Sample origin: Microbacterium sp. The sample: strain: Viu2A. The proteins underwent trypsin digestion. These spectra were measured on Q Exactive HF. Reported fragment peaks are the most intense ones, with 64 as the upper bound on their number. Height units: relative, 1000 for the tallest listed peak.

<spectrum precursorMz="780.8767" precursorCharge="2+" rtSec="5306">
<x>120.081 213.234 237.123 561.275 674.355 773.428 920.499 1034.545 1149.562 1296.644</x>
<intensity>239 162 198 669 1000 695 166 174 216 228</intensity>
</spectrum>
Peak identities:
| m/z | ion |
|---|---|
| 561.275 | y5 |
| 674.355 | y6 +I |
| 773.428 | y7 +V |
| 920.499 | y8 +F |
| 1034.545 | y9 +N |
| 1149.562 | y10 +D |
| 1296.644 | y11 +F |
| 237.123 | a2 |
| 120.081 | imm(F) |
First choice: YTFDNFVIGQSNR
Match confidence: high, 99%
Lower-ranked matches: none close
Chemical formula: C70H101N19O22
Precursor error: +1.3 ppm
Share of listed intensity explained: 96%
Bond coverage: 7 of 12
Neutral mass: 1559.739 Da
Order taken from the database: Y1-T2, G9-R13